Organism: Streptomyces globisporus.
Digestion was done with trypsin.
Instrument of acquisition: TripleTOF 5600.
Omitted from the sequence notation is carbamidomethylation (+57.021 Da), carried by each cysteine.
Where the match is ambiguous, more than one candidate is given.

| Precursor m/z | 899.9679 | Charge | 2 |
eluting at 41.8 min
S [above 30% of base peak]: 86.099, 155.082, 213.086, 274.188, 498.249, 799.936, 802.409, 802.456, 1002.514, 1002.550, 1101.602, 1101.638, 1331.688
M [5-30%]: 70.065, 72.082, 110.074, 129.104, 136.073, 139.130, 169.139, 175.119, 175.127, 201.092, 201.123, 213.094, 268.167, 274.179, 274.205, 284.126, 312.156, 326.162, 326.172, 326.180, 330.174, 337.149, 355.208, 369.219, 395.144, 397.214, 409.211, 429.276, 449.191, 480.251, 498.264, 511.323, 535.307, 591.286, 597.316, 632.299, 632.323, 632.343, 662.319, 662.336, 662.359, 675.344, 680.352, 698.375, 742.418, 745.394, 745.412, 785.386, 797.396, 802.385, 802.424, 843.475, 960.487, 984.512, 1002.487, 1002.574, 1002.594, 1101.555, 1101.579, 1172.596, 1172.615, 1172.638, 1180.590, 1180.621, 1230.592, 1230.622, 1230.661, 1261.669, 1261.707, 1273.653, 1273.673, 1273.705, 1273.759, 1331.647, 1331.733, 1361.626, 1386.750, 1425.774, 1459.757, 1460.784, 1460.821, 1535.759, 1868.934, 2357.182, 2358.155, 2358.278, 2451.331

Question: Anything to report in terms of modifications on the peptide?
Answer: No reportable modification.

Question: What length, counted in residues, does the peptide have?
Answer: Peptide length = 17 residues.

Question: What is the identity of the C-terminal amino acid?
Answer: It is arginine (R).

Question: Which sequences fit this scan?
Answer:
  EAPDLTAVTVGLGWDVR - 99%

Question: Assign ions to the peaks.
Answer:
- immonium P, 70.065
- immonium V, 72.082
- immonium L/I, 86.099
- y1, 175.119
- y2, 274.188
- internal-APD, 284.126
- internal-PDL, 326.172
- y5, 632.323
- y6, 745.394
- y7-NH3, 785.386
- b8, 797.396
- y15²⁺, 799.936
- y7, 802.424
- y9-H2O, 984.512
- y9, 1002.550
- y10, 1101.602
- y11, 1172.638
- y12, 1273.705
- y13, 1386.750

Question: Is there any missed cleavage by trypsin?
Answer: None present.

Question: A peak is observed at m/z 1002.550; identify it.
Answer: m/z 1002.550 represents y9, namely the last 9 residues (TVGLGWDVR), charge 1+.